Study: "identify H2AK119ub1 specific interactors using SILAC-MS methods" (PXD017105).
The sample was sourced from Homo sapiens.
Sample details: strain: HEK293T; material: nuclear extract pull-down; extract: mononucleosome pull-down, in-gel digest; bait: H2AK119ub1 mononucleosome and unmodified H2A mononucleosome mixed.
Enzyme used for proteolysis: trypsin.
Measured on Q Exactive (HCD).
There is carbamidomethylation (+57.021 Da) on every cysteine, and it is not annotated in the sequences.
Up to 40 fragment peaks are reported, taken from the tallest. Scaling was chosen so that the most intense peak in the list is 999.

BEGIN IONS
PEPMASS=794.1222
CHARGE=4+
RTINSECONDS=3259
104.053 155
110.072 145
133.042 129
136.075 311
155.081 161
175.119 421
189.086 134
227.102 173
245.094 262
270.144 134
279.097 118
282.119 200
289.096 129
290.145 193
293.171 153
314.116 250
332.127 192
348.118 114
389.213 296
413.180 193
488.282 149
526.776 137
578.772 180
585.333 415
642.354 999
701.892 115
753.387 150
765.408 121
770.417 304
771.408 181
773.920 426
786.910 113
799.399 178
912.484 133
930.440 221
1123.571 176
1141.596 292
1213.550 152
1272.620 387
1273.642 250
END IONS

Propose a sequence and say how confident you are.
1) TSVVFHQLGTAMPM(+15.99)SVEEGPECQGPVVDR (85%)
2) TSVVFHQLGTAM(+15.99)PMSVEEGPECQGPVVDR (15%)

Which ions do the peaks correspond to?
ion	m/z
M immonium	104.05
H immonium	110.07
C(cam) immonium	133.04
internal GP	155.08
y1	175.12
b2	189.09
internal PE	227.10
internal PM(+15.99)	245.09
b3-H2O	270.14
internal CQ	289.10
y2	290.15
y5^2	293.17
internal PM(+15.99)S-H2O	314.12
internal PM(+15.99)S	332.13
y3	389.21
y4	488.28
b10-H2O^2	526.78
y10^2	578.77
y5	585.33
y6	642.35
y7-NH3	753.39
y7	770.42
a7	771.41
b7	799.40
b8	912.48
y8	930.44
b11-H2O	1123.57
b11	1141.60
y11	1213.55
b12	1272.62